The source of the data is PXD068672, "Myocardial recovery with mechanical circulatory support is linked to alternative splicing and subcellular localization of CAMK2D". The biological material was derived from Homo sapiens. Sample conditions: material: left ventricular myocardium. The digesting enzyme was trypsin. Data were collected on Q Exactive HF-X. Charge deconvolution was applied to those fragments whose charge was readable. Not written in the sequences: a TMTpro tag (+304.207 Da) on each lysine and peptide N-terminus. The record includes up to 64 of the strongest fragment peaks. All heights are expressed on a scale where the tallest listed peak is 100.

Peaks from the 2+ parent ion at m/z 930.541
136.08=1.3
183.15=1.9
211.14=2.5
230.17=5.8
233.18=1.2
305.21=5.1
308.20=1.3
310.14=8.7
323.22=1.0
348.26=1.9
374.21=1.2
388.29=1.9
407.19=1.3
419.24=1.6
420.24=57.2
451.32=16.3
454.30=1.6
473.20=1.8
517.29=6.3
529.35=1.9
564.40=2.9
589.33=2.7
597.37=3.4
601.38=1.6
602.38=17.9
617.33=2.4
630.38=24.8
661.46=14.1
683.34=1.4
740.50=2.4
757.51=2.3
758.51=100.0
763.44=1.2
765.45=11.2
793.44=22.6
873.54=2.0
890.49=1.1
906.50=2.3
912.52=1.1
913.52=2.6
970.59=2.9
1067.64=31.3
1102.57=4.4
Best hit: DPIYPPDPPIK, probability 0.99
PTMs: only the fixed ones; Elemental formula: C76[13C]14H140N14[15N]4O23; Theoretical neutral mass: 1859.0690 Da; Explained intensity: 91%; Bond coverage: 10 of 10; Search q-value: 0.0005; From protein: Titin (TTN, Q8WZ42); Location: 16934-16944; Protein's organism: Homo sapiens; Precursor neutral mass: 1859.067 Da; Order not fixed by the main ion series: none
Assignments: 136.08 -> imm. Y, 183.15 -> PI-CO internal, 211.14 -> PI internal, 305.21 -> whole tag, 308.20 -> PPI internal, 310.14 -> PPD internal, 374.21 -> PIY internal, 407.19 -> PPDP internal, 420.24 -> b1, 451.32 -> y1, 473.20 -> YPPD internal, 517.29 -> b2, 564.40 -> y2, 602.38 -> a3, 617.33 -> PPDPPI internal, 630.38 -> b3, 661.46 -> y3, 683.34 -> PIYPPD internal, 740.50 -> y4-H2O, 758.51 -> y4, 765.45 -> a4, 793.44 -> b4, 873.54 -> y5, 890.49 -> b5, 970.59 -> y6, 1067.64 -> y7, 1102.57 -> b7